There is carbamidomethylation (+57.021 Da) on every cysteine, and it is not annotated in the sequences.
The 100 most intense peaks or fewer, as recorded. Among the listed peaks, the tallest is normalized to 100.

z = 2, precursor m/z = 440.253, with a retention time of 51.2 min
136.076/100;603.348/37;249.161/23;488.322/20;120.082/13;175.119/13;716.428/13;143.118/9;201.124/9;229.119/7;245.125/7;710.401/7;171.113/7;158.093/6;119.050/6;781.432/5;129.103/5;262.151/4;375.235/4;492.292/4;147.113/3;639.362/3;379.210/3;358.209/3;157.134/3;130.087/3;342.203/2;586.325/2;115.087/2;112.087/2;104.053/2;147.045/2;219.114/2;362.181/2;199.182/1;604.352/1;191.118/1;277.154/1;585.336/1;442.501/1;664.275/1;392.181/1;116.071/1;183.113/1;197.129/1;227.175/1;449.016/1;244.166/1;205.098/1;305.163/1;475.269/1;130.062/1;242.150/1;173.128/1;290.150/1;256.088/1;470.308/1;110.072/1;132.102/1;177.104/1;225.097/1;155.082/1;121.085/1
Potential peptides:
1. YLDLLSR (98%)
Chemical formula: C40H66N10O12 | Calculated monoisotopic mass: 878.4862 Da | Intensity explained: 73% | Backbone bonds with an ion: 6 of 6 | Measured neutral mass: 878.491 Da
Ion assignments: 175.12: y1 | 262.15: y2 | 375.24: y3 | 488.32: y4 | 603.35: y5 | 716.43: y6 | 277.15: b2 | 392.18: b3 | 158.09: y1-17 | 245.13: y2-17 | 358.21: y3-17 | 470.31: y4-18 | 585.34: y5-18 | 586.33: y5-17 | 249.16: a2 | 173.13: LS-28 internal | 183.11: LS-18 internal | 199.18: LL-28 internal | 201.12: LS internal | 227.18: LL internal | 229.12: LD internal | 342.20: LDL internal | 112.09: immonium R-17 | 136.08: immonium Y | 604.35: y5 13C
Probable second peptide in the scan: VAAFIGFR [z=2] - 171.11: b2 | 242.15: b3 | 379.21: y3 | 492.29: y4 | 639.36: y5 | 710.40: y6 | 781.43: y7

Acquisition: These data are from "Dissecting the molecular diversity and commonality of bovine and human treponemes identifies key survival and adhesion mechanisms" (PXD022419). The sample: organism: Treponema sp. T19; material: cell pellet. The proteins underwent trypsin digestion. Instrument for these spectra: Q Exactive.